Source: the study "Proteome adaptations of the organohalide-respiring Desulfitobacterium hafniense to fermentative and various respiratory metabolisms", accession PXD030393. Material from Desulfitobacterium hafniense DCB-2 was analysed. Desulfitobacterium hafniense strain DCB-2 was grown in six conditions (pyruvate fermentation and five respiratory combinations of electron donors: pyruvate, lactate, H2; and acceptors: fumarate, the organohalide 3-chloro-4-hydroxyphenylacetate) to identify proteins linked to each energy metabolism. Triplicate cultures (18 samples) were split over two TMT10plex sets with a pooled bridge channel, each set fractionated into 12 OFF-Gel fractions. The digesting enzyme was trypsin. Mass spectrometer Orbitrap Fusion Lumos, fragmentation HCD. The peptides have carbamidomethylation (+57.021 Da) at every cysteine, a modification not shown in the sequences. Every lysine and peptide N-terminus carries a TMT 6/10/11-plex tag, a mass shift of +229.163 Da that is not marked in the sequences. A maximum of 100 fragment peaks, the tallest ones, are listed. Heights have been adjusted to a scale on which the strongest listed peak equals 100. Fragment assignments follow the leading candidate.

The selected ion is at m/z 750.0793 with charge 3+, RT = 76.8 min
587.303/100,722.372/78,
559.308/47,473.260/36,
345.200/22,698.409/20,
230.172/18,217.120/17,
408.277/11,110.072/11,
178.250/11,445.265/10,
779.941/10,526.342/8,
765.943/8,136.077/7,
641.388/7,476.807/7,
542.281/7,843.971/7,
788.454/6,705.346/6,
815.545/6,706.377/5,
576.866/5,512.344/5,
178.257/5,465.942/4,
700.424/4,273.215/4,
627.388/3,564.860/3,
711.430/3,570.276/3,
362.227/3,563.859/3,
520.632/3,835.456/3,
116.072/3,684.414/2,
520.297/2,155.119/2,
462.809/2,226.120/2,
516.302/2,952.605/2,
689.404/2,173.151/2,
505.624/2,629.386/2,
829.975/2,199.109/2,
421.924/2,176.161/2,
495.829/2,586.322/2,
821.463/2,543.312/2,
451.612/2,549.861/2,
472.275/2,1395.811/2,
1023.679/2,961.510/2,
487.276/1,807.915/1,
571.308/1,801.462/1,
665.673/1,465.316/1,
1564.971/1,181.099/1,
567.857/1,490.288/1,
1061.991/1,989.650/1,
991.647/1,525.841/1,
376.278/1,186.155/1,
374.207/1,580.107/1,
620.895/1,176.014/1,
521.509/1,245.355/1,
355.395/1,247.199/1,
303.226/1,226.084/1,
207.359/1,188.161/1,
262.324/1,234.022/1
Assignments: 110.072 H immonium | 136.077 Y immonium | 199.109 y2-H2O+ | 217.120 y2+ | 230.172 intact tag | 408.277 b3++ | 476.807 b4++ | 526.342 b5++ | 567.857 b6-H2O++ | 576.866 b6++ | 641.388 b7++ | 689.404 b8-H2O++ | 698.409 b8++ | 779.941 b9++ | 815.545 b3+ | 835.456 b10-NH3++ | 843.971 b10++ | 952.605 b4+ | 1395.811 b8+
Interpretation: IKDHVTENYQM[Oxidation]VVPT (very strong)
Modifications: oxidation on M11
Explained intensity: 24%
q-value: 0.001
Source protein: Hydrogen:quinone oxidoreductase (Dhaf_2742, B8FWF6)
Location: 439-453
Species: Desulfitobacterium hafniense
Neutral mass: 2247.216 Da
Peptide ends: one end was not made by the enzyme